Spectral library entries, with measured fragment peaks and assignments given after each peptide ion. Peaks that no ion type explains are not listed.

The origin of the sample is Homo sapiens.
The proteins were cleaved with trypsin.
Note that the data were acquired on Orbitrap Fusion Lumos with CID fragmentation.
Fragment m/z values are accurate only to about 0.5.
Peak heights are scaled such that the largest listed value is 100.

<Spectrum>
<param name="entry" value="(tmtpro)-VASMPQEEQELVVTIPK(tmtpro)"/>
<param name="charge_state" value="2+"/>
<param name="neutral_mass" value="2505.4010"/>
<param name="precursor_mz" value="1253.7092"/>
<x>451.30 548.41 549.37 562.40 661.45 693.42 762.54 763.62 861.58 1073.81 1433.80 1434.73 1546.79 1547.76 1645.76 1744.89 1828.93 1829.89 1940.97 1941.98 1943.00</x>
<rel_int>13 100 34 10 8 15 15 9 17 14 10 11 12 15 23 29 19 9 14 78 24</rel_int>
<assignment>"y1+" "y2+" "y2+ isotope" "b3+" "y3+" "b4+" "y4+" "y4+ isotope" "y5+" "y7+" "b10+" "b10+ isotope" "b11+" "b11+ isotope" "b12+" "b13+" "b14-NH3+" "b14-NH3+ isotope" "b15-H2O+" "b15-NH3+" "b15-NH3+ isotope"</assignment>
</Spectrum>
Match confidence: very high, 99%

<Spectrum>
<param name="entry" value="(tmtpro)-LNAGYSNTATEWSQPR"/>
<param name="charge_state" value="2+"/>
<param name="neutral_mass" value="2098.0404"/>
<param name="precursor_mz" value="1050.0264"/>
<x>390.40 418.31 532.40 660.43 673.37 823.60 903.42 910.51 974.53 1006.54 1075.67 1276.61 1426.83 1496.63 1682.78 1683.73</x>
<rel_int>20 44 31 26 49 20 19 20 21 27 21 31 25 40 100 36</rel_int>
<assignment>"a1+" "b1+" "b2+" "b4+" "y5+" "b5+" "y7+" "b6+" "y8+" "b7-H2O+" "y9+" "y11+" "b11+" "y13+" "b13-NH3+" "b13-NH3+ isotope"</assignment>
</Spectrum>
Match confidence: very high, 99%

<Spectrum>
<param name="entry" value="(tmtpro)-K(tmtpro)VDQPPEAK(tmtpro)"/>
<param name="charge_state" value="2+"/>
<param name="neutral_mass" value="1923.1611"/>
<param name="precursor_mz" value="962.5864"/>
<x>451.36 505.35 522.44 651.46 731.51 737.59 738.51 748.51 749.49 836.66 845.54 846.58 951.63 952.64 955.60 973.61 1051.66 1079.71 1080.71 1088.61 1089.59 1176.74 1187.64 1188.59 1402.87 1403.82 1473.87 1474.79</x>
<rel_int>21 4 24 4 7 30 5 34 6 16 94 23 100 20 8 11 5 77 22 11 6 5 17 8 15 7 17 7</rel_int>
<assignment>"y1+" "y2-NH3+" "y2+" "y3+" "y4-NH3+" "b1+" "b1+ isotope" "y4+" "y4+ isotope" "b2+" "y5+" "y5+ isotope" "b3+" "b3+ isotope" "y6-H2O+" "y6+" "a4+" "b4+" "b4+ isotope" "y7+" "y7+ isotope" "b5+" "y8+" "y8+ isotope" "b7+" "b7+ isotope" "b8+" "b8+ isotope"</assignment>
</Spectrum>
Match confidence: very high, 99%

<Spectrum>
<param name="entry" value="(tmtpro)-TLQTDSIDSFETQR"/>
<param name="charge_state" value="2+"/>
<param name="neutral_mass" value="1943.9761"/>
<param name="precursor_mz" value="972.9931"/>
<x>404.23 406.32 519.42 647.44 749.40 767.42 768.43 863.53 864.45 882.33 883.25 932.46 933.35 950.37 964.26 1045.68 1063.54 1082.47 1083.51 1178.61 1179.62 1197.55 1265.62 1280.72 1298.60 1409.67 1426.69 1539.72 1540.71 1541.78 1642.81</x>
<rel_int>9 10 11 26 10 100 28 73 16 17 11 8 11 24 77 8 15 81 22 85 27 13 9 8 19 11 14 19 10 19 7</rel_int>
<assignment>"y3+" "b1+" "b2+" "b3+" "y6-H2O+" "y6+" "y6+ isotope" "b5+" "b5+ isotope" "y7+" "y7+ isotope" "b6-H2O+" "b6-NH3+" "b6+" "precursor-H2O++" "b7-H2O+" "b7+" "y9+" "y9+ isotope" "b8+" "b8+ isotope" "y10+" "b9+" "y11-H2O+" "y11+" "y12-NH3+" "y12+" "y13+" "y13+ isotope" "b11+" "b12+"</assignment>
</Spectrum>
Match confidence: very high, 99%